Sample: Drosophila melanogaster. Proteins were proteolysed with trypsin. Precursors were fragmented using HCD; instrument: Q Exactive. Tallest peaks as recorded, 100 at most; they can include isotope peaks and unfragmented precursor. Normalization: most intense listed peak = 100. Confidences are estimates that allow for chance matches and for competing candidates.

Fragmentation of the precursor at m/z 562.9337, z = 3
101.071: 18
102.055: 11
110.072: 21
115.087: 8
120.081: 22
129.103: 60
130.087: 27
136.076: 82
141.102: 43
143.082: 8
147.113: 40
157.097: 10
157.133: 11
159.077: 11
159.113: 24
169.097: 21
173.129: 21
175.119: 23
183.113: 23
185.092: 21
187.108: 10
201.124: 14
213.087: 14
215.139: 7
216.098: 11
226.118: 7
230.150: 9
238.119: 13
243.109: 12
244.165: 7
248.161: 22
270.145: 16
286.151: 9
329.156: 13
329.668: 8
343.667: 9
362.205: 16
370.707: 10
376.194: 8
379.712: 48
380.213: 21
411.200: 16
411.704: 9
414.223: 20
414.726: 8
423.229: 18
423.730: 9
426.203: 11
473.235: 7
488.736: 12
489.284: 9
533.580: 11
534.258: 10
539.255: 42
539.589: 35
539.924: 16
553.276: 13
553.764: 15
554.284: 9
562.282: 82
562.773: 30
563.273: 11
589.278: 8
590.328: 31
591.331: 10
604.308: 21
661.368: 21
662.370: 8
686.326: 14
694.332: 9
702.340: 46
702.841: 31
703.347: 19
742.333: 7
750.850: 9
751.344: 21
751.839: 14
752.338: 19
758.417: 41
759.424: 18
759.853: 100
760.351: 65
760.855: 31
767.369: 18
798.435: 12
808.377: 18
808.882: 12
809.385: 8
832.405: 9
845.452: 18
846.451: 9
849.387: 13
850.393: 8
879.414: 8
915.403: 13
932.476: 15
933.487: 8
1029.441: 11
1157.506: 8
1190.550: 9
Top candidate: APDGRPYYYNQNTK - 99%
Mods: none; Chemical formula: C75H107N21O24; Precursor error: -0.3 ppm; Bonds covered: 9 of 13; Protein: LD24714p (Prp40, Q9VQK5); Location: 61-74; Organism: Drosophila melanogaster; Measured neutral mass: 1685.779 Da
Peak labels: 101.071 -> imm(Q); 129.103 -> y1-18; 130.087 -> y1-17; 136.076 -> imm(Y); 141.102 -> a2; 147.113 -> y1; 169.097 -> b2; 230.150 -> y2-18; 248.161 -> y2; 329.156 -> internal DGR; 362.205 -> y3; 473.235 -> y4-17; 539.255 -> y13^3; 539.589 -> y13^3 isotope; 539.924 -> y13^3 2nd isotope; 604.308 -> y5; 686.326 -> internal PDGRPY; 702.340 -> y11^2; 702.841 -> y11^2 isotope; 703.347 -> y11^2 2nd isotope; 750.850 -> y12-18^2; 751.344 -> y12-17^2; 751.839 -> y12-17^2 isotope; 752.338 -> y12-17^2 2nd isotope; 759.853 -> y12^2; 760.351 -> y12^2 isotope; 760.855 -> y12^2 2nd isotope; 767.369 -> y6; 808.377 -> y13^2; 808.882 -> y13^2 isotope; 809.385 -> y13^2 2nd isotope; 1190.550 -> y9